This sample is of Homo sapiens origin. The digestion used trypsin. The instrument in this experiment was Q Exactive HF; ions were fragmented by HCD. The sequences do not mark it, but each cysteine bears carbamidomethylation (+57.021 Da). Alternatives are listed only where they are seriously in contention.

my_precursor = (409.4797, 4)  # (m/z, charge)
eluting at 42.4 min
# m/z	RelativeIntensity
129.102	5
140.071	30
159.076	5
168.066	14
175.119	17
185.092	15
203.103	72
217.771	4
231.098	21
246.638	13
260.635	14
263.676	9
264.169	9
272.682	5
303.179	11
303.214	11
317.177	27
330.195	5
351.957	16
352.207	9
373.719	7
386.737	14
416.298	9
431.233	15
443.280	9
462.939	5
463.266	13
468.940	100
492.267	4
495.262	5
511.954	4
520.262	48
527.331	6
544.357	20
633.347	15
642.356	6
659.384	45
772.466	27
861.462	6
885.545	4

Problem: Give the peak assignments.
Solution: 175.119 [y1], 303.214 [y2], 416.298 [y3], 544.357 [y4], 272.682 [y4++], 659.384 [y5], 330.195 [y5++], 772.466 [y6], 386.737 [y6++], 885.545 [y7], 443.280 [y7++], 468.940 [y11+++], 351.957 [y11++++], 511.954 [y12+++], 231.098 [b2], 527.331 [y4-NH3], 264.169 [y4-NH3++], 642.356 [y5-NH3], 203.103 [a2], 520.262 [int(PREH)], 633.347 [int(PREHL)], 352.207 [y11++++ isotope]

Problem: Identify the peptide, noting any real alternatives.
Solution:
1. TEPREHLLDQLKR 0.99